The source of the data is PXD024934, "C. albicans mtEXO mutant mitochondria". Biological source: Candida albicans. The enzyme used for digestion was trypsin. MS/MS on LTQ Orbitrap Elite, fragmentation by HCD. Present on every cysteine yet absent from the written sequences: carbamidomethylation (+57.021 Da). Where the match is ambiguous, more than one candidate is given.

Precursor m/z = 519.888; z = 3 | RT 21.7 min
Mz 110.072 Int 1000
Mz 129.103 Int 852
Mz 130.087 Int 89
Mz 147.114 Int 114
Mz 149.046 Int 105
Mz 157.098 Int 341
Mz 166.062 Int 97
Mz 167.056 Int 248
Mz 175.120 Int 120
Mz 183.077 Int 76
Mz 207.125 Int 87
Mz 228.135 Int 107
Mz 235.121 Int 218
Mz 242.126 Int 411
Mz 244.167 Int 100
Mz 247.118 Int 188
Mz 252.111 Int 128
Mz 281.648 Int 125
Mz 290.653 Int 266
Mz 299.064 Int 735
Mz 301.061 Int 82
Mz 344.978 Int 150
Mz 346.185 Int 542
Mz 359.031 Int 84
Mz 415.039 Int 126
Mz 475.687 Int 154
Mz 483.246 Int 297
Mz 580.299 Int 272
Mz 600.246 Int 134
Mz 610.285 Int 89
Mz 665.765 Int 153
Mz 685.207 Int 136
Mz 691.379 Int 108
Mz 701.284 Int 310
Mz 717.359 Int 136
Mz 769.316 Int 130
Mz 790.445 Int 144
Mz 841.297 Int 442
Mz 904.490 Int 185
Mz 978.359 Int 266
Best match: GVAMNACDHPHGGGR and a sodium ion in place of a proton (+21.982 Da), position not fixed by the fragments [good, 90%]
Protein's organism: Candida albicans; Measured neutral mass: 1556.642 Da
Labelled peaks:
imm(H): 110.072
a(2): 129.103
b(2): 157.098
y(1): 175.120
internal HP-CO: 207.125
b(3): 228.135
internal HP: 235.121
y(5)²⁺: 242.126
internal HGG: 252.111
y(6)²⁺: 290.653
y(4): 346.185
y(5): 483.246
y(6): 580.299
y(11)²⁺: 600.246
y(12)²⁺: 665.765
y(13)²⁺: 701.284
y(7): 717.359
b(8): 841.297
b(9): 978.359